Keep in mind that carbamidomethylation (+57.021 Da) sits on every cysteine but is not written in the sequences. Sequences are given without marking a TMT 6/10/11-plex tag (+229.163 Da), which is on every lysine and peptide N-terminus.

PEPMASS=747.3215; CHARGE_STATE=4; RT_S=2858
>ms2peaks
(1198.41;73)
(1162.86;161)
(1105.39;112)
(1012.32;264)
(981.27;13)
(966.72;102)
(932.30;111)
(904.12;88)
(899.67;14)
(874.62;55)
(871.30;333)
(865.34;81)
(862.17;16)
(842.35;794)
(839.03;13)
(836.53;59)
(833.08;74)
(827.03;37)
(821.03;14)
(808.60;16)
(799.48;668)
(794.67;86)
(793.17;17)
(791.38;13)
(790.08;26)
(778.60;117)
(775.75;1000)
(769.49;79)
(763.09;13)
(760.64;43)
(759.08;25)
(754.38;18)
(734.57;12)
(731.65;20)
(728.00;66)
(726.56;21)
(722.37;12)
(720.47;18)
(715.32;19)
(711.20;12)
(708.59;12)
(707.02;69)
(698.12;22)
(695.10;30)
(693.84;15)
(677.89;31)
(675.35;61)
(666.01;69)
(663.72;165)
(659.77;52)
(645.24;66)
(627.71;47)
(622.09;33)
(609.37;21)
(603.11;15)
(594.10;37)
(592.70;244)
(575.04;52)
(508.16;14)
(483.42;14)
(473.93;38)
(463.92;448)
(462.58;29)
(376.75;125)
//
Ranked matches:
  QHMENEM[Oxidation]AHYACDCWDAESK - low, 55%
  QHM[Oxidation]ENEMAHYACDCWDAESK - low, 45%
Protein match: Glycine--tRNA ligase (GARS1, P41250)
Labelled peaks, taking the likeliest candidate: y1 = 376.75, y3 = 592.70, y4 = 663.72, b10 2+ = 759.08, y5-H2O = 760.64, b16 3+ = 775.75, y5 = 778.60, b11 2+ = 794.67, b18 3+ = 842.35, b19 3+ = 871.30, b12 2+ = 874.62, b13 2+ = 932.30, b14 2+ = 1012.32, b15 2+ = 1105.39, b16 2+ = 1162.86, b17 2+ = 1198.41

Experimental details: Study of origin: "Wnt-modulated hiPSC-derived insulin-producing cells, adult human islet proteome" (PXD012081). Taxonomy: Homo sapiens. Sample conditions: run type: fraction series; material: hiPSC-derived pancreatic endocrine cells and adult pancreatic islets (mixed in TMT pool); extract: basic pH reversed-phase peptide fraction. Digest: trypsin. For these measurements the instrument was Orbitrap Fusion and fragmentation was done by CID. Fragment m/z values are accurate only to about 0.5.